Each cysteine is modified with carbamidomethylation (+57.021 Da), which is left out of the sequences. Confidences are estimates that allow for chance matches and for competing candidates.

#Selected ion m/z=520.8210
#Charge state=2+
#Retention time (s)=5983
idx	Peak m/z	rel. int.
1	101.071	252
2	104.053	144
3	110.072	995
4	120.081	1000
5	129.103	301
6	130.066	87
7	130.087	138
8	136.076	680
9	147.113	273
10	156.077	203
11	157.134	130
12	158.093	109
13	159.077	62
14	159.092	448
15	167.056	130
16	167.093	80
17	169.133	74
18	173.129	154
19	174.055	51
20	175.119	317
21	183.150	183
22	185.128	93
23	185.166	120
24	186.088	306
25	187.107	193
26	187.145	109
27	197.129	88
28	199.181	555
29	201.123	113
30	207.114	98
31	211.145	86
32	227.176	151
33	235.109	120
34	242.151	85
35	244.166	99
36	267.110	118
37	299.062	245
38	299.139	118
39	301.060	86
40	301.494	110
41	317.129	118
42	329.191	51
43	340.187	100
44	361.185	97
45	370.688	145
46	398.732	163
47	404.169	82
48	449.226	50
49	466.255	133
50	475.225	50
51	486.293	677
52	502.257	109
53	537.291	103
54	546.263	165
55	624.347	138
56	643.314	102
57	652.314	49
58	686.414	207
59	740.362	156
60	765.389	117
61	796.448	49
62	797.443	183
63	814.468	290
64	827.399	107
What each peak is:
y1 +K	147.113
y4 +PLE	486.293
y6 +SI	686.414
y7 +Q	814.468
b2 +IL	227.176
y1-H2O	129.103
y1-NH3	130.087
y7-NH3	797.443
y7-H2O++	398.732
a2	199.181
int(PLE)	340.187
immonium Q	101.071
Peptide matches:
1. ILQSIPLEK | almost certain
Intensity explained: 27% | Bond coverage: 4 of 8 | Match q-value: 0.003 | Taxon: Gallus gallus | Peptide ends: one end was not made by the enzyme | Order not shown by the fragments: S4-I5, P6-E8

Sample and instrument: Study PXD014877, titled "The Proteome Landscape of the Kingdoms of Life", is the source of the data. Conditions of this sample: organism: Gallus gallus; fraction: high-pH fraction 7. Enzyme used for proteolysis: trypsin. Fragmentation by HCD; spectra measured on Q Exactive.